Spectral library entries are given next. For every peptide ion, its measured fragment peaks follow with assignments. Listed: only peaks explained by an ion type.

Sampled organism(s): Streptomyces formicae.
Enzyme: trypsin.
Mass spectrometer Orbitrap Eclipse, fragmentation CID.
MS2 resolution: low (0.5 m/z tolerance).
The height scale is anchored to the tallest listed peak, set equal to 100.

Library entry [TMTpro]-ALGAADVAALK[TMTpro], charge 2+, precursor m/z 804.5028
376.25 59 b1
451.29 98 y1
489.34 50 b2
546.32 27 b3
564.38 72 y2
635.43 69 y3
706.46 100 y4
786.43 100 b6-NH3
795.46 38 prec-H2O 2+
902.56 82 b7
920.57 33 y6
973.55 77 b8
991.59 45 y7
1044.62 87 b9
1062.56 21 y8
1119.66 76 y9
1157.64 88 b10
1232.79 71 y10
Estimated probability: 99%

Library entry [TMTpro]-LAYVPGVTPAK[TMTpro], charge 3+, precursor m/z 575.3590
310.20 67 y3 2+
360.75 31 y4 2+
451.29 49 y1
487.27 47 y7 2+
502.82 28 b7 2+
522.34 17 y2
553.41 84 b8 2+
569.51 20 prec-H2O 3+
619.44 100 y3
620.43 48 y3 M+1
720.50 18 y4
751.41 68 b4
1004.63 12 b7
1105.61 21 b8
Estimated probability: 99%

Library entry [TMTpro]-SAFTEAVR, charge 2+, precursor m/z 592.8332
175.10 15 y1
345.20 75 y3
392.26 15 b1
456.20 23 y4-H2O
463.24 13 b2
575.20 17 y5
583.92 99 prec-H2O 2+
610.40 27 b3
711.44 15 b4
722.39 14 y6
793.40 22 y7
840.47 100 b5
911.51 77 b6
1010.61 83 b7
1011.56 13 b7 M+1
Estimated probability: 99%